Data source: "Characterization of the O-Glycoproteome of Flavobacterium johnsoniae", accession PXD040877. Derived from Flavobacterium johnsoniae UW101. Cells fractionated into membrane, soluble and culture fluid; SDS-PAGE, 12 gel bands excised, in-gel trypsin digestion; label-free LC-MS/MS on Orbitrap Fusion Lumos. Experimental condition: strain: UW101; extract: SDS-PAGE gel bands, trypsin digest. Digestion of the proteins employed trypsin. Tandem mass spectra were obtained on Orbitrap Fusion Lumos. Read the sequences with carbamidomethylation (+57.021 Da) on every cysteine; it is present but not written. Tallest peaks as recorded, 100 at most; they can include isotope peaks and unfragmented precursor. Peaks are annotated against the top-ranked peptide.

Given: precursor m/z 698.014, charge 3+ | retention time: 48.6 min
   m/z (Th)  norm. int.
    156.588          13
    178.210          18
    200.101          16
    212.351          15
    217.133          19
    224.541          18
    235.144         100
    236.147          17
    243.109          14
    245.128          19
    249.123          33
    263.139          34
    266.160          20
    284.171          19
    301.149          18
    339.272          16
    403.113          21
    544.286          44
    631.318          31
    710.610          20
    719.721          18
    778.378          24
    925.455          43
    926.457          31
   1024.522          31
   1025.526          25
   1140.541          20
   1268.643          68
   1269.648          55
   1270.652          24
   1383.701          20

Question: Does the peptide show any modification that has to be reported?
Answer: Negative.

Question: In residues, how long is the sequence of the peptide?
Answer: Length: 17 residues.

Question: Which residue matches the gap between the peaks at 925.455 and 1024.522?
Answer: The peaks are 99.067 apart, matching valine (V) with residue mass 99.068.

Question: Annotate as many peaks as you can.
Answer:
200.101 → internal-AQ
235.144 → a2
236.147 → a2 iso1
243.109 → internal-QN
245.128 → b2-H2O
249.123 → internal-FT
263.139 → b2
266.160 → y2-H2O
284.171 → y2
301.149 → internal-TAQ
544.286 → y4
631.318 → y5
925.455 → y7
926.457 → y7 iso1
1024.522 → y8
1025.526 → y8 iso1
1268.643 → y10
1269.648 → y10 iso1
1270.652 → y10 iso2

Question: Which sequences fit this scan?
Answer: VYFTAQNPFVFFSPYHK, 99%